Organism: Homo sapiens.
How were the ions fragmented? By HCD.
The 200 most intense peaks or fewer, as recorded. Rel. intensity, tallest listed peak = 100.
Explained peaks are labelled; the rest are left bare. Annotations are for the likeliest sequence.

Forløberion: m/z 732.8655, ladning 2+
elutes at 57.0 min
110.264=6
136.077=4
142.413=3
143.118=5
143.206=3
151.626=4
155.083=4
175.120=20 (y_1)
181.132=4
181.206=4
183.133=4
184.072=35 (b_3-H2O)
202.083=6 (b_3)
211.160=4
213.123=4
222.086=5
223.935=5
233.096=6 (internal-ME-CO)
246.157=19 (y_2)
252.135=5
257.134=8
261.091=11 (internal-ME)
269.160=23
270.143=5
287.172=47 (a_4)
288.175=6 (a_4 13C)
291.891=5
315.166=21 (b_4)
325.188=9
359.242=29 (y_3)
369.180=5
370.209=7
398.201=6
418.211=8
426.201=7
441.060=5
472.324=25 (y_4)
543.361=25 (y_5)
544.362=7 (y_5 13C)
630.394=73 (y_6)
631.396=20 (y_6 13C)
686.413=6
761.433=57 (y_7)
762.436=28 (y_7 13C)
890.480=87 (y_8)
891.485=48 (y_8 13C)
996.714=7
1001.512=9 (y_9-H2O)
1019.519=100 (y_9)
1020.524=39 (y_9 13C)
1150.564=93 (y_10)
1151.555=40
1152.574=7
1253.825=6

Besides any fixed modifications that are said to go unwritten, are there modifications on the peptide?
No, nothing to report.

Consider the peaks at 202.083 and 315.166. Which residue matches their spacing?
Gap 113.083: leucine or isoleucine (L/I), residue mass 113.084.

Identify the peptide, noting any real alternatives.
GSGLMEEMSALLAR
Certainty: 0.99